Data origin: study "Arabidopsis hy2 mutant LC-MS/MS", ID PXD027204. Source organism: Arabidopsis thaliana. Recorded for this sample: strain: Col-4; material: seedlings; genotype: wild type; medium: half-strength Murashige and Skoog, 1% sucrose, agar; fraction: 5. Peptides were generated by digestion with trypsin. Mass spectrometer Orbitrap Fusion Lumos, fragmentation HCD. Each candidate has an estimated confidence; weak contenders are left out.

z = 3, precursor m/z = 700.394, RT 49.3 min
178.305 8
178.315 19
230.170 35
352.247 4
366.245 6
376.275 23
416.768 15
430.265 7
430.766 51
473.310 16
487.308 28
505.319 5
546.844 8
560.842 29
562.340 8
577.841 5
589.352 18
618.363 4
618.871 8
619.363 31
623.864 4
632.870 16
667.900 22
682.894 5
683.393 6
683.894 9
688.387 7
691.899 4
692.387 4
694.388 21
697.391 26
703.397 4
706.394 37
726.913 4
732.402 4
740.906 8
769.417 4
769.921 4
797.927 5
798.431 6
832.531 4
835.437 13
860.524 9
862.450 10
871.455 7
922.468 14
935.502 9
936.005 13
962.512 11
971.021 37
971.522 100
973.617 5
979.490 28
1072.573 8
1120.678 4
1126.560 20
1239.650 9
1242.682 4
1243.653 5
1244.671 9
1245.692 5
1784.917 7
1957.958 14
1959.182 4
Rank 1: [TMT6plex]-GK[TMT6plex]SEIFGSESGGEK[TMT6plex] (98%)
Modifications: a TMT 6/10/11-plex tag on the N-terminus, a TMT 6/10/11-plex tag on K2 and a TMT 6/10/11-plex tag on K14; Elemental formula: C83[13C]12H154N19[15N]3O30; Monoisotopic mass: 2098.1515 Da; Share of listed intensity explained: 56%; Backbone bonds with an ion: 11 of 13; Neutral mass: 2098.160 Da
Fragment matches: 430.766: b4²⁺; 706.394: y5; 230.170: cleaved tag; 619.363: y4; 560.842: b6²⁺; 487.308: b5²⁺; 979.490: y8; 697.391: b9²⁺; 376.275: y1; 694.388: precursor-H2O³⁺; 1126.560: y9; 589.352: b7²⁺; 632.870: b8²⁺; 922.468: y7; 835.437: y6; 862.450: b13²⁺; 860.524: b4; 1239.650: y10; 562.340: y3; 740.906: b10²⁺; 688.387: y5-H2O; 798.431: b12²⁺ isotope; 366.245: b3²⁺; 505.319: y2; 973.617: b5; 797.927: b12²⁺; 1120.678: b6; 769.921: b11²⁺ isotope; 769.417: b11²⁺; 623.864: b8-H2O²⁺; 832.531: a4